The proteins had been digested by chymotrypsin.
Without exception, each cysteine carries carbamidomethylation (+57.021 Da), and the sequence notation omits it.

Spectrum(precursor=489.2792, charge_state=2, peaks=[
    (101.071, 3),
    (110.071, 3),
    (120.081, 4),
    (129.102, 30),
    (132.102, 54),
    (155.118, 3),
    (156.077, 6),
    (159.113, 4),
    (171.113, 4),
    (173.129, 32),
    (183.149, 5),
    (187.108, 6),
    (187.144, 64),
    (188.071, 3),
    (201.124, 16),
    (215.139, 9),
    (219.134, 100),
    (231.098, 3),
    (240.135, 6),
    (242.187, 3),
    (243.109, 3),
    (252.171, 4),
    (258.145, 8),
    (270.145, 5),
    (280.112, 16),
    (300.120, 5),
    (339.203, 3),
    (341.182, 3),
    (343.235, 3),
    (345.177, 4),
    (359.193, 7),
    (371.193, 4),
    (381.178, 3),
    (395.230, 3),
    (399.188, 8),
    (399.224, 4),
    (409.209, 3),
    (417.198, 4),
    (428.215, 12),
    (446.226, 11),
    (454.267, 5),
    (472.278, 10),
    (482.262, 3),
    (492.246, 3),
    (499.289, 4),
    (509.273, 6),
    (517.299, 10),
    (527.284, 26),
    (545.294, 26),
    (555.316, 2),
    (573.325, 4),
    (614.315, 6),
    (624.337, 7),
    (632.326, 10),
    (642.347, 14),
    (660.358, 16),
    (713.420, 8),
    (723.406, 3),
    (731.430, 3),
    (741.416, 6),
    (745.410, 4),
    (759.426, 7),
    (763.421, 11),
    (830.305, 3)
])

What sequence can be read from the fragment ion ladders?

With m/z 489.2792 and charge 2+, the precursor has a neutral mass of 976.544 Da.

y ions read from the C-terminal end; the starting point is water plus a proton (19.018):
y1 132.102: +113.084 = L/I
y2 219.134: +87.032 = S
y 763.421: +544.287 = a stretch that the mass alone does not identify
From the end of the y ladder to the whole peptide (MH+): 214.13 = perhaps L/I + T (order unknown)

b fragments, read from the N-terminus, starting with one proton (1.007):
b2 215.139: +214.132 = perhaps L/I + T (order unknown)
b3 343.235: +128.096 = K
b4 472.278: +129.043 = E
b5 573.325: +101.047 = T
b6 660.358: +87.033 = S
b7 759.426: +99.068 = V
From the last b ion to the whole peptide (MH+ - H2O): 200.11 = perhaps L/I + S, or T + V (order unknown)

From these steps alone: [214.132 Da]KETSVSL. Mass does not tell L from I, so L stands for either.

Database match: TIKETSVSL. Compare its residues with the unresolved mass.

214.132: TI, 214.132 by calculation
Peptide mass: 976.544 Da (calculated).

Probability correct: 0.99
Ions assigned: 132.102 -> y1 | 219.134 -> y2 | 763.421 -> y7 | 215.139 -> b2 | 343.235 -> b3 | 472.278 -> b4 | 573.325 -> b5 | 660.358 -> b6 | 759.426 -> b7 | 201.124 -> y2-H2O | 745.410 -> y7-H2O | 454.267 -> b4-H2O | 555.316 -> b5-H2O | 642.347 -> b6-H2O | 741.416 -> b7-H2O | 187.144 -> a2 | 731.430 -> a7 | 159.113 -> internal SV-CO | 187.108 -> internal SV | 231.098 -> internal ET | 240.135 -> internal KE-H2O | 242.187 -> internal IK | 258.145 -> internal KE | 341.182 -> internal KET-H2O | 359.193 -> internal KET | 417.198 -> internal ETSV | 446.226 -> internal KETS